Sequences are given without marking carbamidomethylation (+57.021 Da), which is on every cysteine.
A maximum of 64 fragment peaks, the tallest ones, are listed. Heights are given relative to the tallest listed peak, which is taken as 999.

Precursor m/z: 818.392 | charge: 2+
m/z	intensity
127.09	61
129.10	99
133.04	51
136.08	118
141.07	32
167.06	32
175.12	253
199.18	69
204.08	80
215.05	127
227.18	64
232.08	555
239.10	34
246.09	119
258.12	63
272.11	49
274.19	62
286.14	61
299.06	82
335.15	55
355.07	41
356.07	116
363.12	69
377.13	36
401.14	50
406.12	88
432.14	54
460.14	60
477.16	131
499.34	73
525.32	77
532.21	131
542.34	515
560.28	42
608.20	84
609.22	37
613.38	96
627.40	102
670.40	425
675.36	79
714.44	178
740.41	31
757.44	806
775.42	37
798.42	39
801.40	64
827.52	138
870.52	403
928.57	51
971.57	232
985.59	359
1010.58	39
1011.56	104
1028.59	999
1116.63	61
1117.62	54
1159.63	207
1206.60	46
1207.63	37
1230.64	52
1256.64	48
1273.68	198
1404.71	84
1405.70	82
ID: ACMNMGTLSGAPK[Carbamyl]VR (0.90)
PTMs: carbamylation on K13
Formula: C65H114N22O21S3
Bonds covered: 12 of 14
Precursor neutral mass: 1634.769 Da
Order not shown by the fragments: A1-C2, P12-K13
Fragment assignments: 133.04 is immonium C(cam); 175.12 is y1; 204.08 is a2; 232.08 is b2; 246.09 is int MN; 274.19 is y2; 363.12 is b3; 377.13 is int MNM; 406.12 is int CMN; 460.14 is b4-NH3; 477.16 is b4; 525.32 is y4-NH3; 542.34 is y4; 608.20 is b5; 613.38 is y5; 670.40 is y6; 740.41 is y7-NH3; 757.44 is y7; 870.52 is y8; 971.57 is y9; 1010.58 is y10-H2O; 1011.56 is y10-NH3; 1028.59 is y10; 1159.63 is y11; 1256.64 is y12-NH3; 1273.68 is y12; 1404.71 is y13

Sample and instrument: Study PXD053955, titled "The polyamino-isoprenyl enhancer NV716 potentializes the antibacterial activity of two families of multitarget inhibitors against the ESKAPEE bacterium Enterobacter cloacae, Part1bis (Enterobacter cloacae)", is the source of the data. Taxonomy: Enterobacter cloacae. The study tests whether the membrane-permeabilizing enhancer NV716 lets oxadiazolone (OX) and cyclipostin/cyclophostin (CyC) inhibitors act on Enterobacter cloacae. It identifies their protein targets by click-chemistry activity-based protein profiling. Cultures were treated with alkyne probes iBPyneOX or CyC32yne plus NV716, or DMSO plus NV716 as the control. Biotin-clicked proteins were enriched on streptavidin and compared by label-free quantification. Sample details: strain: ATCC 23355; material: cell lysate; extract: streptavidin enrichment of click-labelled proteins. Digested with trypsin. The instrument was Q Exactive Plus. Multiply charged fragments may be listed at their singly charged m/z, since the data were charge-deconvoluted.